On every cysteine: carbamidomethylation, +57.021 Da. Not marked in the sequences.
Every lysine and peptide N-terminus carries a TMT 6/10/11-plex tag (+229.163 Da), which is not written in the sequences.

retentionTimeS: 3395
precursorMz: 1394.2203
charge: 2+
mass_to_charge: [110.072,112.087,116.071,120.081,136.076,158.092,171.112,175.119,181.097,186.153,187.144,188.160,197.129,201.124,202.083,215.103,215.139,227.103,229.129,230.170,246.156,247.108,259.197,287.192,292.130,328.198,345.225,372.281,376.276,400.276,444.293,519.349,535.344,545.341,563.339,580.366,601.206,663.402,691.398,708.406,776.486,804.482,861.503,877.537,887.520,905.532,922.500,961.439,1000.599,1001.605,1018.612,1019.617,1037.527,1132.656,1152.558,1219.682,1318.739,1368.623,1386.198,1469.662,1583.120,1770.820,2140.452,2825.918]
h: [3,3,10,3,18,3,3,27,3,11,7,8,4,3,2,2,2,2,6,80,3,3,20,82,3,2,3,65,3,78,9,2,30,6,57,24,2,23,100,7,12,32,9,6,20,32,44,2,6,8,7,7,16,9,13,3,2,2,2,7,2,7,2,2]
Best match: GLYQLTINSVTTDDDAE(+14.02)YTVVAR - 85%
Modified residues: methylation on E17 | Theoretical neutral mass: 2786.4177 Da | Error: +3.0 ppm | Backbone bonds with an ion: 20 of 22 | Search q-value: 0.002 | From protein: Titin (Ttn, A2ASS6) | Location: 33534-33556 | Protein's organism: Mus musculus | Measured neutral mass: 2786.426 Da
Ion assignments: immonium R-NH3 = 112.087; immonium Y = 136.076; y(1)-NH3+ = 158.092; VA internal = 171.112; y(1)+ = 175.119; LT-CO internal = 187.144; LT-H2O internal = 197.129; VT internal = 201.124; NS internal = 202.083; AE(+14.02) internal = 215.103; LT internal = 215.139; y(2)-NH3+ = 229.129; cleaved tag = 230.170; y(2)+ = 246.156; a(1)+ = 259.197; b(1)+ = 287.192; YQ internal = 292.130; y(3)-NH3+ = 328.198; y(3)+ = 345.225; a(2)+ = 372.281; b(2)+ = 400.276; y(4)+ = 444.293; a(3)+ = 535.344; y(5)+ = 545.341; b(3)+ = 563.339; a(4)+ = 663.402; b(4)+ = 691.398; y(6)+ = 708.406; a(5)+ = 776.486; b(5)+ = 804.482; a(6)+ = 877.537; b(6)-H2O+ = 887.520; b(6)+ = 905.532; y(8)+ = 922.500; b(7)-H2O+ = 1000.599; b(7)+ = 1018.612; b(7)+ isotope = 1019.617; y(9)+ = 1037.527; b(8)+ = 1132.656; y(10)+ = 1152.558; b(9)+ = 1219.682; y(12)+ = 1368.623; y(13)+ = 1469.662

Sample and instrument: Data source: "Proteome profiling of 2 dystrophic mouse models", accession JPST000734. Species of origin: Mus musculus. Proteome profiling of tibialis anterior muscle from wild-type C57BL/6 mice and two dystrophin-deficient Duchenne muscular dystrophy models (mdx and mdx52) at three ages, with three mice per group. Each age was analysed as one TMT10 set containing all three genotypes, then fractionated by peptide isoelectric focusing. The sample: strain: C57BL/6 background; material: tibialis anterior muscle; health: mixed: healthy and Duchenne muscular dystrophy models; time: 80 weeks of age; multiplexed genotypes: wild type, mdx, mdx52 (3 mice each); fraction: IEF fraction 14. Protein digestion was performed with trypsin. Which instrument and fragmentation? Q Exactive and HCD.